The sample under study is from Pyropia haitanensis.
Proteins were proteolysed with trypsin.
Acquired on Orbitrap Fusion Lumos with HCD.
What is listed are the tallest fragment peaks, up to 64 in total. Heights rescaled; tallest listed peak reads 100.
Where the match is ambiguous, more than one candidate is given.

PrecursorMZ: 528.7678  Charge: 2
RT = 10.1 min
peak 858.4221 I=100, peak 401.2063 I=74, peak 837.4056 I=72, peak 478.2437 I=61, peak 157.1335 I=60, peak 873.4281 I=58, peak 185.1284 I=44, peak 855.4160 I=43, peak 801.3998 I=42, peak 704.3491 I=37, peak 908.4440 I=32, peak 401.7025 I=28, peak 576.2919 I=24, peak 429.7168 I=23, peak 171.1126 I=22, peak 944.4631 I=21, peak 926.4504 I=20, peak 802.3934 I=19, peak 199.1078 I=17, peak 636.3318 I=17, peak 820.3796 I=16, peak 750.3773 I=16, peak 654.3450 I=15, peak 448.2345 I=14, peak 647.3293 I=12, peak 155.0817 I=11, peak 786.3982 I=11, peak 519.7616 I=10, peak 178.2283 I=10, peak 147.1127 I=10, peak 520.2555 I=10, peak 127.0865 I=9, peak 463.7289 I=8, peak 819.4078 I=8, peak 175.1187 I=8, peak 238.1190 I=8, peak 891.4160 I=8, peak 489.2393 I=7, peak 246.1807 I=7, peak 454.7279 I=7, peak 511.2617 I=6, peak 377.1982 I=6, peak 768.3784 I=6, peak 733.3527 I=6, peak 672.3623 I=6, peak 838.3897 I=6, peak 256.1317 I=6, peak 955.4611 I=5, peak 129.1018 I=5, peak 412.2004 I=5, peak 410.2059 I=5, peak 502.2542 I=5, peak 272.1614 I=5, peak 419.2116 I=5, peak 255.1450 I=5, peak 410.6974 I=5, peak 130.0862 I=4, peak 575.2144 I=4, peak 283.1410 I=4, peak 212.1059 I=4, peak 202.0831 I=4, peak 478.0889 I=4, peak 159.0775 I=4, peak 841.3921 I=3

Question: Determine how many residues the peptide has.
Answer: It has 11 residues.

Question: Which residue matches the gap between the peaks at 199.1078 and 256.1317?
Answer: The distance between the peaks is 57.0239, which fits the residue mass of glycine (G), 57.0215.

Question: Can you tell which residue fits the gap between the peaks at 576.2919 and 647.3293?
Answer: The step is 71.0374; alanine (A) has residue mass 71.0371 and matches it.

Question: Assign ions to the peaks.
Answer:
175.12: y1+
377.20: y3+
448.23: y4+
576.29: y5+
647.33: y6+
704.35: y7+
801.40: y8+
401.21: y8++
858.42: y9+
429.72: y9++
478.24: y10++
199.11: b2+
256.13: b3+
410.21: b5+
841.39: y9-NH3+
238.12: b3-H2O+
733.35: b9-H2O+
171.11: a2+
519.76: precursor-H2O++
520.26: precursor-NH3++
127.09: int. PG-CO
155.08: int. PG
283.14: int. GPGA

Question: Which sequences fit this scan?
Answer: TPGPGAQAAMR (99%)

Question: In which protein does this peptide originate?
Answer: Uncharacterized protein (I4F81_004152, A0ACC3BUG7, Pyropia yezoensis), residues 108 to 118.

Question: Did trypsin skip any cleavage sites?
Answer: Missed sites: 0.

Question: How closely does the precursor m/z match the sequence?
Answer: We calculate m/z 528.7664, so the error is +2.7 ppm.

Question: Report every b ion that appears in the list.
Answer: b2, b3 and b5.